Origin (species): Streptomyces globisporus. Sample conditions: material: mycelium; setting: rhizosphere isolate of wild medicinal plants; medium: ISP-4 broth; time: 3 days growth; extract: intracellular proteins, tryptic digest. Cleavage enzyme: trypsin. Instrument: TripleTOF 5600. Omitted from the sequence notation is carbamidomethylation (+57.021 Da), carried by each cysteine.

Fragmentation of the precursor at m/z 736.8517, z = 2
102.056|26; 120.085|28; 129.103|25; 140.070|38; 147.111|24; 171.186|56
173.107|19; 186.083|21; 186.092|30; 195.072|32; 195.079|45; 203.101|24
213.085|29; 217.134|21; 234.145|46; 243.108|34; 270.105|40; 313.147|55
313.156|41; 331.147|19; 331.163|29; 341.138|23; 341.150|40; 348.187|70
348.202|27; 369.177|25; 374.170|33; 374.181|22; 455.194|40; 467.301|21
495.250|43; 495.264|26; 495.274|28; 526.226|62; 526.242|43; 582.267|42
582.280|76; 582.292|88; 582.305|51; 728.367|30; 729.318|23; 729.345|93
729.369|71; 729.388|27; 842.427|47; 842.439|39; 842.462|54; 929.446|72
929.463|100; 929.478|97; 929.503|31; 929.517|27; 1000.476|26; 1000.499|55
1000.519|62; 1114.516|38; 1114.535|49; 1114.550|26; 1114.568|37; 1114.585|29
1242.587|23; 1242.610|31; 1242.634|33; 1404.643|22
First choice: ETGANASLFSFNSK
P(correct): 0.99
Chemical formula: C64H97N17O23
Share of listed intensity explained: 37%
Cleavages seen: 11 of 13
Taxon: Streptomyces globisporus
Observed mass: 1471.689 Da
Order not fixed by the main ion series: E1-T2, G3-A4
Peak annotations: y1 +K at 147.111 | y2 +S at 234.145 | y3 +N at 348.187 | y4 +F at 495.250 | y5 +S at 582.292 | y6 +F at 729.345 | y7 +L at 842.439 | y8 +S at 929.478 | y9 +A at 1000.519 | y10 +N at 1114.550 | y12 +GA at 1242.610 | y1-18 at 129.103 | y3-17 at 331.163 | b2-18 at 213.085 | b3-18 at 270.105 | b4-18 at 341.150 | b5-18 at 455.194 | b6-18 at 526.226 | a1 at 102.056 | a2 at 203.101 | int(GAN) at 243.108